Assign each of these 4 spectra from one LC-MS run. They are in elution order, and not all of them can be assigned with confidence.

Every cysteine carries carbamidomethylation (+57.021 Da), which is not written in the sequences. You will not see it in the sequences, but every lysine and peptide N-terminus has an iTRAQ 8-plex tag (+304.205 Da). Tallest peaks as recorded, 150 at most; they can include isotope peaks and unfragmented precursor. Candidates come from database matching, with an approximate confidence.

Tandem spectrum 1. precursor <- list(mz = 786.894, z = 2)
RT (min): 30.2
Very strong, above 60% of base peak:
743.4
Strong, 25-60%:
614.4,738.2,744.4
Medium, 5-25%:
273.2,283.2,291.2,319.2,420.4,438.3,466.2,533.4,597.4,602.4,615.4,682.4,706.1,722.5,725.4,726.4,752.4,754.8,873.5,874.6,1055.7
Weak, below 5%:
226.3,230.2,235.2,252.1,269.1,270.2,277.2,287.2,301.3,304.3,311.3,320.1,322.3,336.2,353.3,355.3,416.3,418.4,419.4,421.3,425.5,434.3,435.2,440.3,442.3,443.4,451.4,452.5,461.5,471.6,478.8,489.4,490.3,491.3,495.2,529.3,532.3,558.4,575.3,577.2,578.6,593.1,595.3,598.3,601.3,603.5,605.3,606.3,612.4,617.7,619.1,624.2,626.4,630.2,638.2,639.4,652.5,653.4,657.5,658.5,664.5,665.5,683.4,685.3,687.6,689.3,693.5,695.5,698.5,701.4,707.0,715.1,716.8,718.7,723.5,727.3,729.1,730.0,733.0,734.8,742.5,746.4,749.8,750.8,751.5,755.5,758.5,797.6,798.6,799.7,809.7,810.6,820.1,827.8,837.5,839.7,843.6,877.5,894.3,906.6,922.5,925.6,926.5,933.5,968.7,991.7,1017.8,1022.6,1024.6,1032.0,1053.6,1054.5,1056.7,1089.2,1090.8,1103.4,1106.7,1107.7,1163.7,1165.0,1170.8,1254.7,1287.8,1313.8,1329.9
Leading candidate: no confident match

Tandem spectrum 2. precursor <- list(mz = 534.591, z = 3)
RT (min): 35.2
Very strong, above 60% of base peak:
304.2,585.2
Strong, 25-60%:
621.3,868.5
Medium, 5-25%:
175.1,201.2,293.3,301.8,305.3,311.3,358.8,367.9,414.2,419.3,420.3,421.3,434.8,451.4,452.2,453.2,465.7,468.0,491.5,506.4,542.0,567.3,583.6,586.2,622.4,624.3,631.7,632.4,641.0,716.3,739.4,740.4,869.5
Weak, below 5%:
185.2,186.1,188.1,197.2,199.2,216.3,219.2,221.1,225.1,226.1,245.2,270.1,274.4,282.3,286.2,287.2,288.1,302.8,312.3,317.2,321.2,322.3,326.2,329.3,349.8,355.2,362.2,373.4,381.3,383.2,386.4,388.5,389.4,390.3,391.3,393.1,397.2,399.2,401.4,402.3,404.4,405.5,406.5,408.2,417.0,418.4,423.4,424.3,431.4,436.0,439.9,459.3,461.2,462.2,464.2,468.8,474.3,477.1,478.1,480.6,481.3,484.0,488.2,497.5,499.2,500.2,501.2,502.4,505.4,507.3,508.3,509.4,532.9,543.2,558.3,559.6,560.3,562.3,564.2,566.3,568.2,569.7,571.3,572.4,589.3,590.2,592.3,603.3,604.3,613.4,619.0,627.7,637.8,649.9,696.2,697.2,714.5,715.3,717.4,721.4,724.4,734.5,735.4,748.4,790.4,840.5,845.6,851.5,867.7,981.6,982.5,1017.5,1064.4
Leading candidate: FDGDELTTDER
Certainty: 99%
Monoisotopic mass: 1600.7523 Da
Bonds covered: 10 of 10
Peaks accounted for: {"175.1": "y(1)", "304.2": "y(2)", "419.3": "y(3)", "621.3": "y(5)", "367.9": "y(6)++", "452.2": "b(1)", "567.3": "b(2)", "624.3": "b(3)", "739.4": "b(4)", "868.5": "b(5)", "434.8": "b(5)++", "542.0": "b(7)++", "716.3": "y(6)-H2O", "358.8": "y(6)-H2O++", "721.4": "b(4)-H2O", "583.6": "b(8)-H2O++", "641.0": "b(9)-H2O++", "453.2": "b(1) isotope", "568.2": "b(2) isotope", "622.4": "y(5) isotope", "740.4": "b(4) isotope", "869.5": "b(5) isotope"}

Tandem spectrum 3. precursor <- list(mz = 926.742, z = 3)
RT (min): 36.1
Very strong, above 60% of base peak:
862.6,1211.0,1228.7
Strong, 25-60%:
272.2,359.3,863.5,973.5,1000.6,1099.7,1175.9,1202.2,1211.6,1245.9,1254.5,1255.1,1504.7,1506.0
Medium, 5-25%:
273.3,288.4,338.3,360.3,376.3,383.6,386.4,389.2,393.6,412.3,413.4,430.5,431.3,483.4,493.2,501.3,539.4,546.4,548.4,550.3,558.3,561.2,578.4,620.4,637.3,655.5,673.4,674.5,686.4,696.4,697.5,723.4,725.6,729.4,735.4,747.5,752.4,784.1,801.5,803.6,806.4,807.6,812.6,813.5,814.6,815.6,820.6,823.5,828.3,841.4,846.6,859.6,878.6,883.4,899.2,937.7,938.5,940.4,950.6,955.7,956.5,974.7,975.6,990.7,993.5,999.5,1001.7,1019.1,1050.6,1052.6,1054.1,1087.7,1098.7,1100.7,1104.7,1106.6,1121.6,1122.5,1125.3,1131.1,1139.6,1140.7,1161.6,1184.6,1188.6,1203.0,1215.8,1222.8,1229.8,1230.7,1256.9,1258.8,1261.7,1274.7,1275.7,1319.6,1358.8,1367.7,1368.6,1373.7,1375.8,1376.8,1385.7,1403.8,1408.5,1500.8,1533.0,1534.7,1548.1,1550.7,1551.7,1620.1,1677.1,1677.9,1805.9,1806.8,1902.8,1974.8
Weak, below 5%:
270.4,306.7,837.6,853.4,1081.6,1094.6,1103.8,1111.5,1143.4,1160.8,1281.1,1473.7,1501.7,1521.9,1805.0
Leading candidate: AYM(+15.99)QGEVEFEDGENGEDGAASPR
Certainty: 99%
Monoisotopic mass: 2777.2029 Da
Bonds covered: 15 of 22
Peaks accounted for: {"272.2": "y(2)", "359.3": "y(3)", "501.3": "y(5)", "558.3": "y(6)", "673.4": "y(7)", "973.5": "y(10)", "1274.7": "y(13)", "1403.8": "y(14)", "1550.7": "y(15)", "1202.2": "y(22)++", "376.3": "b(1)", "539.4": "b(2)", "686.4": "b(3)", "814.6": "b(4)", "1000.6": "b(6)", "1099.7": "b(7)", "1228.7": "b(8)", "1375.8": "b(9)", "1504.7": "b(10)", "1805.9": "b(13)", "1139.6": "b(18)++", "1254.5": "b(21)++", "412.3": "y(4)-H2O", "483.4": "y(5)-H2O", "655.5": "y(7)-H2O", "841.4": "y(9)-H2O", "853.4": "b(5)-H2O", "1081.6": "b(7)-H2O", "1211.6": "b(8)-NH3", "801.5": "b(11)-H2O++", "430.5": "y(9)++ or y(4)", "360.3": "y(3) isotope", "974.7": "y(10) isotope", "1100.7": "b(7) isotope", "1229.8": "b(8) isotope", "1376.8": "b(9) isotope", "1806.8": "b(13) isotope"}

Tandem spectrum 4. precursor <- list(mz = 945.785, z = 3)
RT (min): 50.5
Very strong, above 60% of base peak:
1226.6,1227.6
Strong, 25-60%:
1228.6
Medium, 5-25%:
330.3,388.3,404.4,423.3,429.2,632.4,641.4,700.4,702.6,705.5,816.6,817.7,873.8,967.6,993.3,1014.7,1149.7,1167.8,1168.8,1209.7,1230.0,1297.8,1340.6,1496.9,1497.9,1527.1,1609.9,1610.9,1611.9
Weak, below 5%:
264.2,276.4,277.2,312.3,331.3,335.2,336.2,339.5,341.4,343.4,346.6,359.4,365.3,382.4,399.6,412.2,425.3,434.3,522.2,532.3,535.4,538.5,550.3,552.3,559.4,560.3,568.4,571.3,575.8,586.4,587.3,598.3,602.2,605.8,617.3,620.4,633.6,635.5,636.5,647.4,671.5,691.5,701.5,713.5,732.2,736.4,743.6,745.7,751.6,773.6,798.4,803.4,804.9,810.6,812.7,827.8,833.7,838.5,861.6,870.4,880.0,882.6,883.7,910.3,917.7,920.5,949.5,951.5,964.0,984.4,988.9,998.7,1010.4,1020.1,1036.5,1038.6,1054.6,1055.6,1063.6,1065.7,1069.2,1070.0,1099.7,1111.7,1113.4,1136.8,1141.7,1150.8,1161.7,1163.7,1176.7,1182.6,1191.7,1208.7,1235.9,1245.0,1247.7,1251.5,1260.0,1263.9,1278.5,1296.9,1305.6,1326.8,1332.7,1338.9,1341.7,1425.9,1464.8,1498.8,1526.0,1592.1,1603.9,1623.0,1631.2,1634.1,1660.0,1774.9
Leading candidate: QEEFESIEEALPDTDVLYM(+15.99)TR
Certainty: 90%
Monoisotopic mass: 2834.3475 Da
Bonds covered: 12 of 20
Peaks accounted for: {"276.4": "y(2)", "423.3": "y(3)", "1014.7": "y(8)", "1226.6": "y(10)", "691.5": "b(3)", "838.5": "b(4)", "967.6": "b(5)", "1054.6": "b(6)", "1167.8": "b(7)", "1296.9": "b(8)", "1425.9": "b(9)", "1496.9": "b(10)", "1609.9": "b(11)", "1209.7": "y(10)-NH3", "1149.7": "b(7)-H2O", "1150.8": "b(7)-H2O isotope", "1610.9": "b(11) isotope"}

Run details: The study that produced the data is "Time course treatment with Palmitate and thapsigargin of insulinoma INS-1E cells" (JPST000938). Species sampled: Rattus rattus. Sample conditions: material: INS-1E insulinoma cells; strain: INS-1E. Proteins were proteolysed with trypsin. Peptides were fragmented with CID and the spectra were recorded on LTQ Orbitrap Velos. The fragment scans are low resolution (about ±0.5 m/z).